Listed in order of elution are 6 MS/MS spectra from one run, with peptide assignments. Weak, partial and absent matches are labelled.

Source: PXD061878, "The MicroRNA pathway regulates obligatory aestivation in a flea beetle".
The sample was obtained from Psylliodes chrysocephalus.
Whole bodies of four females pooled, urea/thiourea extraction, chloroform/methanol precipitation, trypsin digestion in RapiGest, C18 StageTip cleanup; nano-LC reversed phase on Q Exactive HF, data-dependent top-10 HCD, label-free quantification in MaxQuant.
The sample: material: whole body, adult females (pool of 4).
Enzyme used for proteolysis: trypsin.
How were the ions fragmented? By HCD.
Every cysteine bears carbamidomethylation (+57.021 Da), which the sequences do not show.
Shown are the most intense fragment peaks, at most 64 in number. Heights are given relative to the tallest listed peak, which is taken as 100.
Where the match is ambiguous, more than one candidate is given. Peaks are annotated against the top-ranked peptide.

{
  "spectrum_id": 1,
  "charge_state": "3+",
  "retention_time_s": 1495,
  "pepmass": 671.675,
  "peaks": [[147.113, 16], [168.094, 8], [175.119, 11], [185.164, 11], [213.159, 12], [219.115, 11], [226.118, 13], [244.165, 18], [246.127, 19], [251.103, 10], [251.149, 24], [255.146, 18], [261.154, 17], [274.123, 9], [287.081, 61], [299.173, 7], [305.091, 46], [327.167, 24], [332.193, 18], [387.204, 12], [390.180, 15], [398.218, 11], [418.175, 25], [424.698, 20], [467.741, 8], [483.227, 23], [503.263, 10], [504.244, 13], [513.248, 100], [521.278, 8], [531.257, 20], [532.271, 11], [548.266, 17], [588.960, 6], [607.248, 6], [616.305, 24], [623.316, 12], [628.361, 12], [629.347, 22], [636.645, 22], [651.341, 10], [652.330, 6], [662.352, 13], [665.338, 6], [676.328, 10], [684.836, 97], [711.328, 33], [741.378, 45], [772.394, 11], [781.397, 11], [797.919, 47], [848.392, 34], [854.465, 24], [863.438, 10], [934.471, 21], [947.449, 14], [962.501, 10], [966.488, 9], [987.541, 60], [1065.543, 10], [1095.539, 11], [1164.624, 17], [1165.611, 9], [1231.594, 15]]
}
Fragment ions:
y1 +K 147.113
y2 +N 261.154
y3 +A 332.193
y5 +SE 548.266
y6 +Y 711.328
y7 +H 848.392
y7++ 424.698
y8 +V 947.449
y11 +GQV 1231.594
y11++ 616.305
y12++ +H 684.836
y13++ +I 741.378
y14++ +L 797.919
y15++ +I 854.465
y16++ +C 934.471
y16+++ 623.316
y17+++ +S 652.330
b3 +GSC 305.091
b4 +I 418.175
b5 +L 531.257
b7 +IH 781.397
b9 +GQ 966.488
b10 +V 1065.543
b11 +V 1164.624
b12++ +H 651.341
y12-NH3++ 676.328
b3-H2O 287.081
b5-H2O 513.248
a4 390.180
a5 503.263
parent-H2O+++ 665.338
int(CI-CO) 246.127
int(YS) 251.103
int(IH) 251.149
int(CI) 274.123
int(CIL) 387.204
Suggested sequence: GSCILIHGQVVHYSEANK isolated at M+1
Certainty: 99%
PTMs: only the fixed ones
Calculated mass: 2010.9945 Da
Explained intensity: 69%
Cleavages seen: 15 of 17
Protein: Uncharacterized protein (PSYICH_LOCUS15246, A0A9P0DCC4)
Precursor neutral mass: 2012.003 Da (M+1 peak)

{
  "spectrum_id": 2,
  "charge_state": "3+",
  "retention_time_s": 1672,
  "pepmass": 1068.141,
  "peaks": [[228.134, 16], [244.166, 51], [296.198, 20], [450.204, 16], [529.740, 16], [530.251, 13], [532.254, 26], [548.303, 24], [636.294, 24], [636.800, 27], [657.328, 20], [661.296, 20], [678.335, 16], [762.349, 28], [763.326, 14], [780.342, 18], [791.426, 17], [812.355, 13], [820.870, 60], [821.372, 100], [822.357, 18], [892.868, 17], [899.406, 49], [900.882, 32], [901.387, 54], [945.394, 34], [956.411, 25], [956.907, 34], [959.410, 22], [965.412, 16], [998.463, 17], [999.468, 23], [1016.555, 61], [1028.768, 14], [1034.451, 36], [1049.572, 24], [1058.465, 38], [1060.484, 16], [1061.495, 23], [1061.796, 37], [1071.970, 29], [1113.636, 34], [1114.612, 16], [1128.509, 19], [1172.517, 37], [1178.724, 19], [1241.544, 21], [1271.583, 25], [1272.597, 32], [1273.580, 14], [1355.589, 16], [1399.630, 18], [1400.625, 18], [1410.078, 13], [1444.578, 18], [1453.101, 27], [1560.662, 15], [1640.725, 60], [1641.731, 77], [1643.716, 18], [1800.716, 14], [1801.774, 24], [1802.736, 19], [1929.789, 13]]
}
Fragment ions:
y2 +PK 244.166
y5 +GCA 532.254
y6 +E 661.296
y7 +T 762.349
y8 +H 899.406
y8++ 450.204
y9 +V 998.463
y11 +NE 1241.544
y12 +N 1355.589
y15 +PST 1640.725
y15++ 820.870
y16++ +C 900.882
y17 +Q(deam) 1929.789
y17++ 965.412
y19++ +NV 1071.970
y20++ +I 1128.509
y25++ 1453.101
b3 +VPV 296.198
b8 945.394
b9 +I 1058.465
b10 +N 1172.517
b11 +V 1271.583
b12 +Q(deam) 1400.625
b13 +C 1560.662
y14-H2O++ 763.326
y15-NH3++ 812.355
y17-H2O++ 956.411
y17-NH3++ 956.907
y25-NH3++ 1444.578
parent-NH3+++ 1061.796
int(NI) 228.134
y15++ M+1 821.372
y16++ M+1 901.387
y9 M+1 999.468
y15 M+1 1641.731
Suggested sequence: VPVSCCQNINVQ(deam)CPSTNNEVHTEGCAPK isolated at M+2
Certainty: 75%
Not ruled out: VPVSCCQNINVQCPSTNNEVHTEGCAPK isolated at M+3 10%; something unlisted 15%
Deamidation and a 13C precursor both add about 1 Da.
Protein: Tetraspanin (PSYICH_LOCUS5818, A0A9P0G9U0)
Precursor neutral mass: 3201.401 Da (M+2 peak)

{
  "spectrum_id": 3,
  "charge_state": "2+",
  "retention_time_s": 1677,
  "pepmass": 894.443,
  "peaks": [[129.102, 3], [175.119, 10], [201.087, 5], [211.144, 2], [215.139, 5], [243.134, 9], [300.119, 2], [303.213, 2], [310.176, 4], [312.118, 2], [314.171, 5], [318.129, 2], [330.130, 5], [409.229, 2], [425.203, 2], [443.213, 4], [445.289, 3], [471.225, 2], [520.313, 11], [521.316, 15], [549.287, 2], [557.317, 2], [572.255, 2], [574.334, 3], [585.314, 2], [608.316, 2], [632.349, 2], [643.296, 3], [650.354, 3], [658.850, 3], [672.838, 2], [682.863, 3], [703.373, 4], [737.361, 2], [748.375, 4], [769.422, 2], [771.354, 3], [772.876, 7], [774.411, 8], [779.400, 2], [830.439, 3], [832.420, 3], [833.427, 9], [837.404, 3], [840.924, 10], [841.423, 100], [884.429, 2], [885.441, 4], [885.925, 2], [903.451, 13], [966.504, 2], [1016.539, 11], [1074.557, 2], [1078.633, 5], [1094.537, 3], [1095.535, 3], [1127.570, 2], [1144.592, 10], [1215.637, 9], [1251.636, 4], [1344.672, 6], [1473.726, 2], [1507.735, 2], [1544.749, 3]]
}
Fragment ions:
y1 +R 175.119
y2 +K 303.213
y4 +AA 445.289
y5 +E 574.334
y6 +E 703.373
y7 +A 774.411
y8 +E 903.451
y9 +L 1016.539
y10 +Q 1144.592
y11 +A 1215.637
y11++ 608.316
y12 +E 1344.672
y12++ 672.838
y13 +E 1473.726
y13++ 737.361
y14 +A 1544.749
y14++ 772.876
y15++ +E 837.404
b2 +LE 243.134
b3 +A 314.171
b4 +E 443.213
b5 +E 572.255
b6 +A 643.296
b7 +Q 771.354
b8 +L 884.429
y10-NH3 1127.570
b4-H2O 425.203
a2 215.139
parent-NH3++ 885.441
int(EAE-H2O) 312.118
int(EAE) 330.130
Suggested sequence: LEAEEAQLEAEEAAKR isolated at M+1
Certainty: 99%
PTMs: none
Calculated mass: 1785.8745 Da
Explained intensity: 40%
Cleavages seen: 14 of 15
Protein: Uncharacterized protein (PSYICH_LOCUS8518, A0A9P0GG61)
Precursor neutral mass: 1786.871 Da (M+1 peak)

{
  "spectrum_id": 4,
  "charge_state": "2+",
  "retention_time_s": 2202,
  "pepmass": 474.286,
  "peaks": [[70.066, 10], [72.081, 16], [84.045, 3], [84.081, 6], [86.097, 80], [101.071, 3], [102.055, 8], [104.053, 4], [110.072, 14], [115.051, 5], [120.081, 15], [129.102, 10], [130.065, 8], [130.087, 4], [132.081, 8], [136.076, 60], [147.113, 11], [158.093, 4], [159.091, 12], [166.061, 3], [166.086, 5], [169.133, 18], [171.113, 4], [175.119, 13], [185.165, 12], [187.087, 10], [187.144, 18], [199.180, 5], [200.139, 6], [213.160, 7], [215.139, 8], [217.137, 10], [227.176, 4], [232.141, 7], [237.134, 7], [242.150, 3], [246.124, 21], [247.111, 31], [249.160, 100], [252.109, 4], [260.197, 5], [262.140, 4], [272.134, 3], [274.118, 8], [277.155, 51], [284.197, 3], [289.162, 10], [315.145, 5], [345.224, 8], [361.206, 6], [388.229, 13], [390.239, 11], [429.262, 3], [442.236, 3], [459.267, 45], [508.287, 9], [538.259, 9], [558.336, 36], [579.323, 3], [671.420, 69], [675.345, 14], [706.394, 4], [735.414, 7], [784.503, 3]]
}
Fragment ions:
y1 +R 175.119
y2 +G 232.141
y3 +G 289.162
y4 +V 388.229
y5 +A 459.267
y6 +V 558.336
y7 +L 671.420
y8 +I 784.503
b2 +YI 277.155
b3 +L 390.239
y1-NH3 158.093
y3-NH3 272.134
y5-NH3 442.236
a2 249.160
int(GG) 115.051
int(VA) 171.113
int(LV-CO) 185.165
int(IL-CO) 199.180
int(LV) 213.160
int(IL) 227.176
int(LVA) 284.197
imm V 72.081
imm L/I 86.097
imm Y 136.076
Suggested sequence: YILVAVGGR
Certainty: 99%
PTMs: none
Calculated mass: 946.5600 Da
Explained intensity: 62%
Cleavages seen: 8 of 8
Protein: thioredoxin-disulfide reductase (NADPH) (PSYICH_LOCUS8574, A0A9P0GGZ1)
Precursor neutral mass: 946.557 Da

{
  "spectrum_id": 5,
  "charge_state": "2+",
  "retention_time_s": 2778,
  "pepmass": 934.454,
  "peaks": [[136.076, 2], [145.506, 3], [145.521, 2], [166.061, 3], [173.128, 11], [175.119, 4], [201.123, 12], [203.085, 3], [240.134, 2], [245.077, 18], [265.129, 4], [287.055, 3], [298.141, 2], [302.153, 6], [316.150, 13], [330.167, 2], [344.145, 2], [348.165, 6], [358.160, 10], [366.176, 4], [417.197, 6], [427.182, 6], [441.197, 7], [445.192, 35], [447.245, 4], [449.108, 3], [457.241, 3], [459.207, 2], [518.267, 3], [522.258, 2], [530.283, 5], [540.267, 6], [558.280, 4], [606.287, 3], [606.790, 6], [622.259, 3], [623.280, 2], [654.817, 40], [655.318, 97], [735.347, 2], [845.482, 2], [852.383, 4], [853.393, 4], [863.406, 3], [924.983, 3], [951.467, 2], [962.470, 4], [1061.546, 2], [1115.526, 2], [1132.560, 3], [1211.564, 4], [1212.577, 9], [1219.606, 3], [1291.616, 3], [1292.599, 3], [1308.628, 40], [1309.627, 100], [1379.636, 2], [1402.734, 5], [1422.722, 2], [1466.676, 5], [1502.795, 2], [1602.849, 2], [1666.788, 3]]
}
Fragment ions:
y1 +R 175.119
y5 623.280
y7 +TQ 852.383
y8 +V 951.467
y10 +PY 1211.564
y10++ 606.287
y11 +P 1308.628
y11++ 654.817
b2 +TV 201.123
b3 +D 316.150
b4 +E 445.192
b5 +I 558.280
b6 +P 655.318
y3-H2O 417.197
y11-NH3 1291.616
b3-H2O 298.141
b4-H2O 427.182
b5-H2O 540.267
a2 173.128
a5 530.283
int(DE) 245.077
int(VDE) 344.145
int(DEI) 358.160
int(PPYV) 457.241
imm Y 136.076
y10++ M+1 606.790
y7 M+1 853.393
y10 M+1 1212.577
y11 M+1 1309.627
Suggested sequence: TVDEIPPYVTQSTMER isolated at M+2
Certainty: 99%
PTMs: none
Calculated mass: 1864.8877 Da
Explained intensity: 80%
Cleavages seen: 9 of 15
Protein: Uncharacterized protein (PSYICH_LOCUS3254, A0A9P0CIW5)
Precursor neutral mass: 1866.893 Da (M+2 peak)

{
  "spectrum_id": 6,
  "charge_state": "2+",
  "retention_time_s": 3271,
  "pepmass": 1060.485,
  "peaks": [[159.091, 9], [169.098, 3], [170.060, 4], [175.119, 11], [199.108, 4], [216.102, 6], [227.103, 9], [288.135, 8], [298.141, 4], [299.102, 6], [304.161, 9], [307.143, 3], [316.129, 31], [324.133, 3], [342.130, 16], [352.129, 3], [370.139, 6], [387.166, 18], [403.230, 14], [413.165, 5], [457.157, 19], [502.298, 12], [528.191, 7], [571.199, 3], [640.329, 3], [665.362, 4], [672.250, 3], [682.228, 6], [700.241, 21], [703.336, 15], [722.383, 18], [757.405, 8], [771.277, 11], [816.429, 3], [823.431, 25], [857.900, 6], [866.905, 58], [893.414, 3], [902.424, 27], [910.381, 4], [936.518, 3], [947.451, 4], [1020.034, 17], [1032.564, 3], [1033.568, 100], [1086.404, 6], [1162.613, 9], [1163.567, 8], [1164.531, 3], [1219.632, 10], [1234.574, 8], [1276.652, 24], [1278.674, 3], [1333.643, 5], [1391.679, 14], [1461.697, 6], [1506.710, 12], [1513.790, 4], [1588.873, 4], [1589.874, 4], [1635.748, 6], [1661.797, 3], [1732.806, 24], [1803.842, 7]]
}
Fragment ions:
y1 +R 175.119
y2 +E 304.161
y3 +V 403.230
y4 +V 502.298
y5 +Y 665.362
y6 +G 722.383
y7 +T 823.431
y8 +I 936.518
y9 +P 1033.568
y10 +E 1162.613
y11 +G 1219.632
y12 +G 1276.652
y13 +D 1391.679
y14 +D 1506.710
y15 +E 1635.748
y16 +P 1732.806
y16++ 866.905
y17 +A 1803.842
y17++ 902.424
b2 +WE 316.129
b3 +A 387.166
b10 1086.404
y16-H2O++ 857.900
y17-H2O++ 893.414
a2 288.135
int(AP) 169.098
int(PE-CO) 199.108
int(PE) 227.103
int(EAP) 298.141
int(PED) 342.130
int(APED) 413.165
int(PEDD) 457.157
int(PEDDGG) 571.199
imm W 159.091
Suggested sequence: WEAPEDDGGEPITGYVVER isolated at M+1
Certainty: 99%
PTMs: none
Calculated mass: 2117.9542 Da
Explained intensity: 75%
Cleavages seen: 17 of 18
Protein: non-specific serine/threonine protein kinase (PSYICH_LOCUS4557, A0A9P0CR31)
Precursor neutral mass: 2118.955 Da (M+1 peak)